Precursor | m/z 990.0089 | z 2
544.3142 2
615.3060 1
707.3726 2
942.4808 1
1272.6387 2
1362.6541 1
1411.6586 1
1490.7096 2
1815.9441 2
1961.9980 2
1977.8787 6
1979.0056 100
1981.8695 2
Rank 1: YPLSVFPHHELDAQVAR
Confidence: uncertain
Peak identities:
544.3142 2 y5
615.3060 1 unknown
707.3726 2 b6
942.4808 1 unknown
1272.6387 2 y11
1362.6541 1 unknown
1411.6586 1 unknown
1490.7096 2 unknown
1815.9441 2 y16
1961.9980 2 unknown
1977.8787 6 unknown
1979.0056 100 precursor
1981.8695 2 unknown

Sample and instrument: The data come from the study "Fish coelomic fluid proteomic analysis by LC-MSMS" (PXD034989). The protein sample was treated with trypsin for digestion. Tandem mass spectra were obtained on timsTOF Pro.